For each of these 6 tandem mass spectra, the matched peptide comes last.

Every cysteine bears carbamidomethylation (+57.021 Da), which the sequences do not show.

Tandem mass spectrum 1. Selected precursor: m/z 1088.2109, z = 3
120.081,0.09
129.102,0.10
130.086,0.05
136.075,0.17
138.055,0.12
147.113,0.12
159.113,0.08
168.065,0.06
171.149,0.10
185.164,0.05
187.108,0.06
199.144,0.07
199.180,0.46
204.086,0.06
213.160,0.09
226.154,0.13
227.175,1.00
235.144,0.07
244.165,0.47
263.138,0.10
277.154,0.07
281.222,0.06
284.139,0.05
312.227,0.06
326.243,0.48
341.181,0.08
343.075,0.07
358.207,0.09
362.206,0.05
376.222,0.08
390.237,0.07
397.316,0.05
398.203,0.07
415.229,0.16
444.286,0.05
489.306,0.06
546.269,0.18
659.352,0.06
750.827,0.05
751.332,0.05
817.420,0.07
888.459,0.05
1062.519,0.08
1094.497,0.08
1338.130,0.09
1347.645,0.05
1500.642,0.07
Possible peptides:
* LLVVYPWTQRYFDSFGDLSSASAIMGNPK	90%
Chemical formula: C151H224N36O43S
Cleavages seen: 13 of 28
Peak annotations:
120.081,0.09 [imm(F)]
129.102,0.10 [y1-H2O]
130.086,0.05 [y1-NH3]
136.075,0.17 [imm(Y)]
138.055,0.12 [n/a]
147.113,0.12 [y1]
159.113,0.08 [n/a]
168.065,0.06 [n/a]
171.149,0.10 [int. VV-CO]
185.164,0.05 [int. LV-CO]
187.108,0.06 [n/a]
199.144,0.07 [int. VV]
199.180,0.46 [a2]
204.086,0.06 [n/a]
213.160,0.09 [int. LV]
226.154,0.13 [y2-H2O]
227.175,1.00 [b2]
235.144,0.07 [int. VY-CO]
244.165,0.47 [y2]
263.138,0.10 [int. VY]
277.154,0.07 [n/a]
281.222,0.06 [n/a]
284.139,0.05 [int. PW]
312.227,0.06 [int. LVV]
326.243,0.48 [b3]
341.181,0.08 [y3-NH3]
343.075,0.07 [n/a]
358.207,0.09 [y3]
362.206,0.05 [int. VVY]
376.222,0.08 [n/a]
390.237,0.07 [n/a]
397.316,0.05 [n/a]
398.203,0.07 [y4-NH3]
415.229,0.16 [y4]
444.286,0.05 [n/a]
489.306,0.06 [n/a]
546.269,0.18 [y5]
659.352,0.06 [y6]
750.827,0.05 [n/a]
751.332,0.05 [n/a]
817.420,0.07 [y8]
888.459,0.05 [y9]
1062.519,0.08 [y11]
1094.497,0.08 [n/a]
1338.130,0.09 [y24++]
1347.645,0.05 [y14]
1500.642,0.07 [n/a]

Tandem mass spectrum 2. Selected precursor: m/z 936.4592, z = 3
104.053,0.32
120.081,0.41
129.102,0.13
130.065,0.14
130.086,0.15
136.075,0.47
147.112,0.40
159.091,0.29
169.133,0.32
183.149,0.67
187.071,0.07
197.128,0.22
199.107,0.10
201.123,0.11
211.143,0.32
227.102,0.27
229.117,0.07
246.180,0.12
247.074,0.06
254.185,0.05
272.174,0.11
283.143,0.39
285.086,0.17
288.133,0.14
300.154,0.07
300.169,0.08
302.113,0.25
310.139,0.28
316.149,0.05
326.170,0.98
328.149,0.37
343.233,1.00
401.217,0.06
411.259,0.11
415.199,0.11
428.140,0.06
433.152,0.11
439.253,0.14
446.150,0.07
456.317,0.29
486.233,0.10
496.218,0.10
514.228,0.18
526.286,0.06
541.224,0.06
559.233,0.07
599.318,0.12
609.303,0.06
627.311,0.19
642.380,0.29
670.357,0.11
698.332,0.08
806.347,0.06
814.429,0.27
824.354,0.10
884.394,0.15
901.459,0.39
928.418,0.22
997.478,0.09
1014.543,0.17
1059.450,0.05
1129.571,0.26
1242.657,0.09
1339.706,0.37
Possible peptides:
* YFPETWIWDMVPLDLSGDGELPVK	99%
Chemical formula: C133H191N27O38S
Cleavages seen: 12 of 23
Peak annotations:
104.053,0.32 [imm(M)]
120.081,0.41 [imm(F)]
129.102,0.13 [y1-H2O]
130.065,0.14 [n/a]
130.086,0.15 [y1-NH3]
136.075,0.47 [imm(Y)]
147.112,0.40 [y1]
159.091,0.29 [imm(W)]
169.133,0.32 [int. VP-CO]
183.149,0.67 [int. PL-CO]
187.071,0.07 [int. GE]
197.128,0.22 [int. VP]
199.107,0.10 [int. PE-CO]
201.123,0.11 [int. LS]
211.143,0.32 [int. PL]
227.102,0.27 [int. PE]
229.117,0.07 [int. LD]
246.180,0.12 [y2]
247.074,0.06 [int. DM]
254.185,0.05 [n/a]
272.174,0.11 [int. WI-CO]
283.143,0.39 [a2]
285.086,0.17 [n/a]
288.133,0.14 [int. TW]
300.154,0.07 [int. GEL]
300.169,0.08 [int. WI]
302.113,0.25 [int. WD]
310.139,0.28 [int. PET-H2O]
316.149,0.05 [int. DLS]
326.170,0.98 [int. PLD]
328.149,0.37 [int. PET]
343.233,1.00 [y3]
401.217,0.06 [int. TWI]
411.259,0.11 [n/a]
415.199,0.11 [int. IWD]
428.140,0.06 [n/a]
433.152,0.11 [int. WDM]
439.253,0.14 [int. PLDL]
446.150,0.07 [n/a]
456.317,0.29 [y4]
486.233,0.10 [n/a]
496.218,0.10 [n/a]
514.228,0.18 [int. PETW]
526.286,0.06 [int. PLDLS]
541.224,0.06 [n/a]
559.233,0.07 [n/a]
599.318,0.12 [n/a]
609.303,0.06 [n/a]
627.311,0.19 [int. PETWI]
642.380,0.29 [y6]
670.357,0.11 [y13++]
698.332,0.08 [n/a]
806.347,0.06 [b6-H2O]
814.429,0.27 [y8]
824.354,0.10 [b6]
884.394,0.15 [n/a]
901.459,0.39 [y9]
928.418,0.22 [n/a]
997.478,0.09 [n/a]
1014.543,0.17 [y10]
1059.450,0.05 [n/a]
1129.571,0.26 [y11]
1242.657,0.09 [y12]
1339.706,0.37 [y13]

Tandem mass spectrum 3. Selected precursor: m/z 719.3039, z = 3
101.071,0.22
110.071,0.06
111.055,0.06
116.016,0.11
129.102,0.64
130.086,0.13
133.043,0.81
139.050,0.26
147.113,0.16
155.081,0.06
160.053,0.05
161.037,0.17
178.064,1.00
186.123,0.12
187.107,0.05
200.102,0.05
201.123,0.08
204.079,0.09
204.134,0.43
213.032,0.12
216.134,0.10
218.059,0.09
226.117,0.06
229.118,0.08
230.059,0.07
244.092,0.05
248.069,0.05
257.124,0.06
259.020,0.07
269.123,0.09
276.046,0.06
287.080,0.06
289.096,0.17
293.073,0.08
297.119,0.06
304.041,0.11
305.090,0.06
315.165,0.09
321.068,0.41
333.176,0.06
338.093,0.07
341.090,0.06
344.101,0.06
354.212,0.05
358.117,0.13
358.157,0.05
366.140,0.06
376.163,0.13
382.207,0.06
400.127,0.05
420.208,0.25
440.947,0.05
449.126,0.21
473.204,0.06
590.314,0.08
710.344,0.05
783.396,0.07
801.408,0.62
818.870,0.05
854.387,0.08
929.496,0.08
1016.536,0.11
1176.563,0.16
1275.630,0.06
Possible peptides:
* CCQAGCGSVCSKPNGLSEGK	99%
Chemical formula: C82H138N28O32S4
Cleavages seen: 14 of 19
Peak annotations:
101.071,0.22 [imm(Q)]
110.071,0.06 [n/a]
111.055,0.06 [n/a]
116.016,0.11 [n/a]
129.102,0.64 [y1-H2O]
130.086,0.13 [y1-NH3]
133.043,0.81 [a1]
139.050,0.26 [n/a]
147.113,0.16 [y1]
155.081,0.06 [n/a]
160.053,0.05 [n/a]
161.037,0.17 [n/a]
178.064,1.00 [n/a]
186.123,0.12 [y2-H2O]
187.107,0.05 [y2-NH3]
200.102,0.05 [int. QA]
201.123,0.08 [int. LS]
204.079,0.09 [n/a]
204.134,0.43 [y2]
213.032,0.12 [n/a]
216.134,0.10 [int. SK]
218.059,0.09 [int. GC]
226.117,0.06 [n/a]
229.118,0.08 [n/a]
230.059,0.07 [int. CS-H2O]
244.092,0.05 [n/a]
248.069,0.05 [int. CS]
257.124,0.06 [int. QAG]
259.020,0.07 [n/a]
269.123,0.09 [int. PNG]
276.046,0.06 [n/a]
287.080,0.06 [int. CGS-H2O]
289.096,0.17 [int. CQ]
293.073,0.08 [a2]
297.119,0.06 [n/a]
304.041,0.11 [n/a]
305.090,0.06 [int. CGS]
315.165,0.09 [y3-H2O]
321.068,0.41 [b2]
333.176,0.06 [y3]
338.093,0.07 [n/a]
341.090,0.06 [n/a]
344.101,0.06 [n/a]
354.212,0.05 [n/a]
358.117,0.13 [n/a]
358.157,0.05 [n/a]
366.140,0.06 [n/a]
376.163,0.13 [int. CSK]
382.207,0.06 [int. PNGL]
400.127,0.05 [n/a]
420.208,0.25 [y4]
440.947,0.05 [n/a]
449.126,0.21 [b3]
473.204,0.06 [n/a]
590.314,0.08 [y6]
710.344,0.05 [y14++]
783.396,0.07 [y8-H2O]
801.408,0.62 [y8]
818.870,0.05 [y16++]
854.387,0.08 [y17++]
929.496,0.08 [y9]
1016.536,0.11 [y10]
1176.563,0.16 [y11]
1275.630,0.06 [y12]

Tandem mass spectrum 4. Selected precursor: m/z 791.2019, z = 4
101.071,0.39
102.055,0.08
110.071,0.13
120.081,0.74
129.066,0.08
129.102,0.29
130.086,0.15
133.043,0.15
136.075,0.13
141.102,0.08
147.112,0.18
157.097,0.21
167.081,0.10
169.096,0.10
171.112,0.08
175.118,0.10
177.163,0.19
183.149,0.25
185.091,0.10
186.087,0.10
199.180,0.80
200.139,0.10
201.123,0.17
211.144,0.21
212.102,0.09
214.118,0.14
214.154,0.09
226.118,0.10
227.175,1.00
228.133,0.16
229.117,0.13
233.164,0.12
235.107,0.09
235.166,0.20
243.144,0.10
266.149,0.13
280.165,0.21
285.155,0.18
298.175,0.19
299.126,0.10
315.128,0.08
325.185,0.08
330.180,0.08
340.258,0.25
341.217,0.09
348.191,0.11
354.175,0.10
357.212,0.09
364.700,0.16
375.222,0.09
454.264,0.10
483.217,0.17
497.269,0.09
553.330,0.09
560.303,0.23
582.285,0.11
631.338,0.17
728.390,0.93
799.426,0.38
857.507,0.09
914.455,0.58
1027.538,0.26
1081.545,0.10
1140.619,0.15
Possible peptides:
* LLLFSPSVVNLGTPLSVGVQLLDAPAGQEVK	90%
Chemical formula: C145H241N35O43
Cleavages seen: 12 of 30
Peak annotations:
101.071,0.39 [imm(Q)]
102.055,0.08 [imm(E)]
110.071,0.13 [n/a]
120.081,0.74 [imm(F)]
129.066,0.08 [int. AG]
129.102,0.29 [y1-H2O]
130.086,0.15 [y1-NH3]
133.043,0.15 [n/a]
136.075,0.13 [n/a]
141.102,0.08 [int. AP-CO]
147.112,0.18 [y1]
157.097,0.21 [int. VG]
167.081,0.10 [int. SP-H2O]
169.096,0.10 [int. AP]
171.112,0.08 [int. LG]
175.118,0.10 [n/a]
177.163,0.19 [n/a]
183.149,0.25 [int. PL-CO]
185.091,0.10 [int. SP]
186.087,0.10 [int. GQ]
199.180,0.80 [a2]
200.139,0.10 [int. NL-CO]
201.123,0.17 [int. LS]
211.144,0.21 [int. PL]
212.102,0.09 [n/a]
214.118,0.14 [int. VN]
214.154,0.09 [n/a]
226.118,0.10 [int. PAG]
227.175,1.00 [b2]
228.133,0.16 [int. NL]
229.117,0.13 [int. LD]
233.164,0.12 [n/a]
235.107,0.09 [int. FS]
235.166,0.20 [n/a]
243.144,0.10 [n/a]
266.149,0.13 [n/a]
280.165,0.21 [int. PLS-H2O]
285.155,0.18 [int. NLG]
298.175,0.19 [int. PLS]
299.126,0.10 [n/a]
315.128,0.08 [int. GQE]
325.185,0.08 [n/a]
330.180,0.08 [int. LFS-H2O]
340.258,0.25 [b3]
341.217,0.09 [int. VQL]
348.191,0.11 [int. LFS]
354.175,0.10 [int. PAGQ]
357.212,0.09 [y3-H2O]
364.700,0.16 [y7++]
375.222,0.09 [y3]
454.264,0.10 [int. PLSVG]
483.217,0.17 [int. PAGQE]
497.269,0.09 [int. PSVVN]
553.330,0.09 [int. PLSVGV]
560.303,0.23 [y5]
582.285,0.11 [int. PAGQEV]
631.338,0.17 [y6]
728.390,0.93 [y7]
799.426,0.38 [y8]
857.507,0.09 [b8]
914.455,0.58 [y9]
1027.538,0.26 [y10]
1081.545,0.10 [n/a]
1140.619,0.15 [y11]

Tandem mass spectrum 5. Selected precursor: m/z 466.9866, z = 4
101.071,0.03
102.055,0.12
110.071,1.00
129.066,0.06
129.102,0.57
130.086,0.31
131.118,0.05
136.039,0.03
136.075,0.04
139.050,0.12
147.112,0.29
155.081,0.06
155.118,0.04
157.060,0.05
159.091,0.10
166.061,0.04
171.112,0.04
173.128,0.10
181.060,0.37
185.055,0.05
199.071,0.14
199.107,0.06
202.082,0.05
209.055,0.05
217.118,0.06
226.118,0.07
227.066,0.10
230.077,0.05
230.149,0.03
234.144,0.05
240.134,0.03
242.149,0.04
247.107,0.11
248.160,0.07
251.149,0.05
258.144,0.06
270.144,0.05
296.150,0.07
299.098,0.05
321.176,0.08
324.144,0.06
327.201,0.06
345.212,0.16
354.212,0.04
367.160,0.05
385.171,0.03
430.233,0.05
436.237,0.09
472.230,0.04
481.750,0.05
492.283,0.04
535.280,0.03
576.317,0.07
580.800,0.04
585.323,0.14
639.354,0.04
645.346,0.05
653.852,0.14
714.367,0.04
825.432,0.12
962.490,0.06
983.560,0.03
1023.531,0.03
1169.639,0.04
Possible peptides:
* EDNSIHWERPQKPTK	90%
Chemical formula: C81H125N25O26
Cleavages seen: 6 of 14
Peak annotations:
101.071,0.03 [imm(Q)]
102.055,0.12 [a1]
110.071,1.00 [imm(H)]
129.066,0.06 [n/a]
129.102,0.57 [y1-H2O]
130.086,0.31 [y1-NH3]
131.118,0.05 [n/a]
136.039,0.03 [n/a]
136.075,0.04 [n/a]
139.050,0.12 [n/a]
147.112,0.29 [y1]
155.081,0.06 [n/a]
155.118,0.04 [n/a]
157.060,0.05 [n/a]
159.091,0.10 [imm(W)]
166.061,0.04 [n/a]
171.112,0.04 [int. PT-CO]
173.128,0.10 [n/a]
181.060,0.37 [n/a]
185.055,0.05 [n/a]
199.071,0.14 [n/a]
199.107,0.06 [int. PT]
202.082,0.05 [int. NS]
209.055,0.05 [n/a]
217.118,0.06 [n/a]
226.118,0.07 [int. PQ]
227.066,0.10 [b2-H2O]
230.077,0.05 [int. DN]
230.149,0.03 [y2-H2O]
234.144,0.05 [n/a]
240.134,0.03 [n/a]
242.149,0.04 [n/a]
247.107,0.11 [n/a]
248.160,0.07 [y2]
251.149,0.05 [int. IH]
258.144,0.06 [n/a]
270.144,0.05 [n/a]
296.150,0.07 [int. HW-CO]
299.098,0.05 [n/a]
321.176,0.08 [n/a]
324.144,0.06 [int. HW]
327.201,0.06 [y3-H2O]
345.212,0.16 [y3]
354.212,0.04 [int. PQK]
367.160,0.05 [n/a]
385.171,0.03 [n/a]
430.233,0.05 [n/a]
436.237,0.09 [y10+++]
472.230,0.04 [int. WER]
481.750,0.05 [n/a]
492.283,0.04 [y8++]
535.280,0.03 [n/a]
576.317,0.07 [y9-H2O++]
580.800,0.04 [n/a]
585.323,0.14 [y9++]
639.354,0.04 [n/a]
645.346,0.05 [n/a]
653.852,0.14 [y10++]
714.367,0.04 [n/a]
825.432,0.12 [n/a]
962.490,0.06 [n/a]
983.560,0.03 [y8]
1023.531,0.03 [n/a]
1169.639,0.04 [y9]

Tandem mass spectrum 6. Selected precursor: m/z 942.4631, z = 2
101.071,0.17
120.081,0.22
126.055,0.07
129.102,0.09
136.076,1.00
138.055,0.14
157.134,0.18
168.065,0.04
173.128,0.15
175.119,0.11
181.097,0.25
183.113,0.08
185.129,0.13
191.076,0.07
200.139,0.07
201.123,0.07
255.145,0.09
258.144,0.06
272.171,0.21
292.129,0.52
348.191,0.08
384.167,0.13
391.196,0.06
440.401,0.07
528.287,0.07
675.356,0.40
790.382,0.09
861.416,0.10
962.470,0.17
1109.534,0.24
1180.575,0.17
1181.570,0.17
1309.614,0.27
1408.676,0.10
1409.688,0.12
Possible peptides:
* ALYQVEAFTADFQQPR	99%
Chemical formula: C86H126N22O26
Cleavages seen: 13 of 15
Peak annotations:
101.071,0.17 [imm(Q)]
120.081,0.22 [imm(F)]
126.055,0.07 [n/a]
129.102,0.09 [n/a]
136.076,1.00 [imm(Y)]
138.055,0.14 [n/a]
157.134,0.18 [a2]
168.065,0.04 [n/a]
173.128,0.15 [n/a]
175.119,0.11 [y1]
181.097,0.25 [n/a]
183.113,0.08 [n/a]
185.129,0.13 [b2]
191.076,0.07 [n/a]
200.139,0.07 [n/a]
201.123,0.07 [n/a]
255.145,0.09 [y2-NH3]
258.144,0.06 [n/a]
272.171,0.21 [y2]
292.129,0.52 [int. YQ]
348.191,0.08 [b3]
384.167,0.13 [n/a]
391.196,0.06 [int. YQV]
440.401,0.07 [n/a]
528.287,0.07 [y4]
675.356,0.40 [y5]
790.382,0.09 [y6]
861.416,0.10 [y7]
962.470,0.17 [y8]
1109.534,0.24 [y9]
1180.575,0.17 [y10]
1181.570,0.17 [y10 iso1]
1309.614,0.27 [y11]
1408.676,0.10 [y12]
1409.688,0.12 [y12 iso1]

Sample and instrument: Sample species: Rattus norvegicus. Peptides were produced with trypsin as the protease.